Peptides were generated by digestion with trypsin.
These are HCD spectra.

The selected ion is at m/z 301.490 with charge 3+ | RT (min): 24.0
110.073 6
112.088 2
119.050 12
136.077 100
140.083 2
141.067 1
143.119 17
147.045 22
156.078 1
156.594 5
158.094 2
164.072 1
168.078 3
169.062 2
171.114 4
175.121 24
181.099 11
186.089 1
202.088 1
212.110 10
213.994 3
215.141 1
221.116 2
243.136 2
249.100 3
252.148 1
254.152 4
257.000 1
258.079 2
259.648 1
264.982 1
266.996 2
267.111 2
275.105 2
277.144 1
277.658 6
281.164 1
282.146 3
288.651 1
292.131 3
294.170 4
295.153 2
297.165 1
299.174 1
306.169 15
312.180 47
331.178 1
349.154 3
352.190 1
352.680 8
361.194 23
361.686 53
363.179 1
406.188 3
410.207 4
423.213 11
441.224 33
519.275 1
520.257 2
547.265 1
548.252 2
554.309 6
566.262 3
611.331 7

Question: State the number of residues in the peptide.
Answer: Its length is 7 residues.

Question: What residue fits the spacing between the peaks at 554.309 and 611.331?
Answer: For a gap of 57.022, the match is glycine (G), with residue mass 57.021.

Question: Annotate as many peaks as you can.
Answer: y1 (175.12) | y2 (312.18) | y2²⁺ (156.59) | y3 (441.22) | y3²⁺ (221.12) | y4 (554.31) | y4²⁺ (277.66) | y5 (611.33) | y5²⁺ (306.17) | b2 (292.13) | b3 (349.15) | y1-NH3 (158.09) | y2-H2O (294.17) | y2-NH3 (295.15) | y3-H2O (423.21) | y3-H2O²⁺ (212.11) | y5-H2O²⁺ (297.17) | y6-H2O²⁺ (361.19) | y6-NH3²⁺ (361.69) | b2-NH3 (275.11) | internal GL-CO (143.12) | internal GL (171.11) | internal QG (186.09) | internal LE-CO (215.14) | internal LE (243.14) | internal EH-H2O (249.10) | internal EH (267.11) | internal QGL (299.17) | imm. H (110.07) | imm. R-NH3 (112.09) | imm. Y (136.08)

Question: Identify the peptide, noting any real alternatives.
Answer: {"YQGLEHR": "98%"}

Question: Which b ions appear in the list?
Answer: b2 and b3.